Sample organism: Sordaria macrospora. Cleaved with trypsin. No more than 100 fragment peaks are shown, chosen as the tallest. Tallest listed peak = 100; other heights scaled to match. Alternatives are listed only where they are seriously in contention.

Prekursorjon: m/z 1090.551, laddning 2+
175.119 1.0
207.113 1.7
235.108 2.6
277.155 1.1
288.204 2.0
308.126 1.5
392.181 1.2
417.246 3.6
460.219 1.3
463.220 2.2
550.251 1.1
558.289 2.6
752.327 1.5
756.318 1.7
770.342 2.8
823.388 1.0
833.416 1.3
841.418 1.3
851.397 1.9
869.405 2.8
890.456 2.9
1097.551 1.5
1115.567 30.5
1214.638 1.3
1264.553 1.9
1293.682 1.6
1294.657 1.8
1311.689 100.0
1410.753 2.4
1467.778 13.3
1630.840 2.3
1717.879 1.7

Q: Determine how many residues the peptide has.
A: The peptide is 20 residues long.

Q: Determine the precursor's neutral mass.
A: 2179.087 Da [(m/z − 1.00728) × 2].

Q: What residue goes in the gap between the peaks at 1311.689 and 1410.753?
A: They sit 99.064 apart, and that matches valine (V) (residue mass 99.068).

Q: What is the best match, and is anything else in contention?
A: AYLDSYGVPVPQGSTLN(+0.98)ELR, probability 0.90

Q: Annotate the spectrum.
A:
175.12,y1
288.20,y2
417.25,y3
890.46,y8
1115.57,y10
558.29,y10++
1214.64,y11
1311.69,y12
1410.75,y13
1467.78,y14
1630.84,y15
1717.88,y16
235.11,b2
463.22,b4
550.25,b5
770.34,b7
869.41,b8
1097.55,y10-H2O
1293.68,y12-H2O
1294.66,y12-NH3
752.33,b7-H2O
851.40,b8-H2O
207.11,a2
277.16,int YL
308.13,int SYG
392.18,int YLD

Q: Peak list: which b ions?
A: b2, b4, b5, b7 and b8.

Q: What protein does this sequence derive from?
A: MSC1 protein (SMACR_07332, A0A8S8ZCX6), residues 462 to 481.